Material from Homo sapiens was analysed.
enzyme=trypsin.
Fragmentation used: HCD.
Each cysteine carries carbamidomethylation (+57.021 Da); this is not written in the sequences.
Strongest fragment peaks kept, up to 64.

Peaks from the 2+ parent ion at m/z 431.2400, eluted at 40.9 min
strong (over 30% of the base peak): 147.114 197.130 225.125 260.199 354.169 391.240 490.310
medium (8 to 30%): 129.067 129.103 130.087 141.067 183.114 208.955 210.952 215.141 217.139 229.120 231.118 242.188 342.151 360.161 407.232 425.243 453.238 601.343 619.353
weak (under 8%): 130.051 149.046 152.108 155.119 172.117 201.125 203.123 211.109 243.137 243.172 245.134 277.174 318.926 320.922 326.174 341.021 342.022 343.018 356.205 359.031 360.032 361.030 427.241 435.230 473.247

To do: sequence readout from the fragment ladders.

For precursor m/z 431.2400 and charge 2+: neutral mass 860.465 Da.

y series | from C-terminus | start H2O + H+ (19.018):
y1 147.114: +128.096 = K
y2 260.199: +113.085 = L/I
y3 391.240: +131.041 = M
y4 490.310: +99.070 = V
y5 619.353: +129.043 = E
Final y -> MH+: 242.12 = a gap, perhaps E + L/I, or K + N, or N + Q

Partial sequence: [gap 242.12]EVMLK. Mass does not tell L from I, so L stands for either.

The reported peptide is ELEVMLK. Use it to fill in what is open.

242.12: EL, 242.127 by calculation
Calculated mass 860.468 Da; observed 860.465 Da.

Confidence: 0.90
Peak identities: 129.103 is y1-H2O, 130.087 is y1-NH3, 147.114 is y1, 201.125 is int(EV-CO), 203.123 is int(VM-CO), 211.109 is int(EV-H2O), 215.141 is a2, 217.139 is int(ML-CO), 225.125 is b2-H2O, 229.120 is int(EV), 231.118 is int(VM), 242.188 is y2-H2O, 243.137 is b2, 243.172 is y2-NH3, 245.134 is int(ML), 260.199 is y2, 342.151 is int(EVM-H2O), 354.169 is b3-H2O, 360.161 is int(EVM), 391.240 is y3, 453.238 is b4-H2O, 473.247 is int(LEVM), 490.310 is y4, 601.343 is y5-H2O, 619.353 is y5